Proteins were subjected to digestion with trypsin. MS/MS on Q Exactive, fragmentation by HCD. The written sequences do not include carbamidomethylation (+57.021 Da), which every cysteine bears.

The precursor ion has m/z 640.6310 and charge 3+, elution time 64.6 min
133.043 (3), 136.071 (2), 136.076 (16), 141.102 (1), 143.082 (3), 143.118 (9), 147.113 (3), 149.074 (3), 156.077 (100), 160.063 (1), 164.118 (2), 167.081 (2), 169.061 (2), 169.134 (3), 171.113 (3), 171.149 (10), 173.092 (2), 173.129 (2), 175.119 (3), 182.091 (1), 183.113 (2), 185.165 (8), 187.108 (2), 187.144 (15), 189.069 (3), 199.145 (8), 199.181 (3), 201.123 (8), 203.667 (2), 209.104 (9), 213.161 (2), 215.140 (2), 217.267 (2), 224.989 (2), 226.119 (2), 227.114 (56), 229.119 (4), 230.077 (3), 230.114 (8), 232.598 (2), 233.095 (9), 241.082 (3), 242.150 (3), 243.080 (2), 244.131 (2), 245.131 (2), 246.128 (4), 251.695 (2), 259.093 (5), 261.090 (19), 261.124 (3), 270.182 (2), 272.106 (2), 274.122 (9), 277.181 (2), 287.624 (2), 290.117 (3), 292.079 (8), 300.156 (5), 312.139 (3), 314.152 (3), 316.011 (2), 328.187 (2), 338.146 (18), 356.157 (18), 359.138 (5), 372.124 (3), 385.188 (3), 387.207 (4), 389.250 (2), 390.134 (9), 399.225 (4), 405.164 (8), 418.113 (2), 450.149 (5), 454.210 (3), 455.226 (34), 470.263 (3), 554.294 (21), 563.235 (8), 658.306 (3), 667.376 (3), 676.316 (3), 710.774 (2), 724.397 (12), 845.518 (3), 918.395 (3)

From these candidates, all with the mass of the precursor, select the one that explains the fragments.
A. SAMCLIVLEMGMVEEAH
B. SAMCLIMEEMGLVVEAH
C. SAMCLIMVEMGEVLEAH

SAMCLIMEEMGLVVEAH, listed as B.

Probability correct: 0.99
Peak annotations: 133.04 imm. C(cam); 143.12 internal GL-CO; 156.08 y1; 171.11 internal GL; 171.15 internal VV-CO; 185.17 internal LV-CO; 189.07 internal MG; 199.15 internal VV; 201.12 internal VE-CO; 209.10 y2-H2O; 213.16 internal LV; 227.11 y2; 229.12 internal VE; 233.10 internal ME-CO; 241.08 internal EE-H2O; 243.08 internal ME-H2O; 245.13 internal IM; 246.13 internal CL-CO; 259.09 internal EE; 261.09 internal ME; 270.18 internal GLV; 272.11 b3-H2O; 274.12 internal CL; 290.12 b3; 292.08 internal MC; 300.16 internal VEA; 328.19 internal VVE; 338.15 y3-H2O; 356.16 y3; 372.12 internal MEE-H2O; 387.21 internal CLI; 390.13 internal MEE; 399.23 internal VVEA; 405.16 internal MCL; 450.15 b4; 455.23 y4; 554.29 y5; 563.24 b5; 658.31 b6-H2O; 667.38 y6; 676.32 b6; 724.40 y7; 918.40 b8-H2O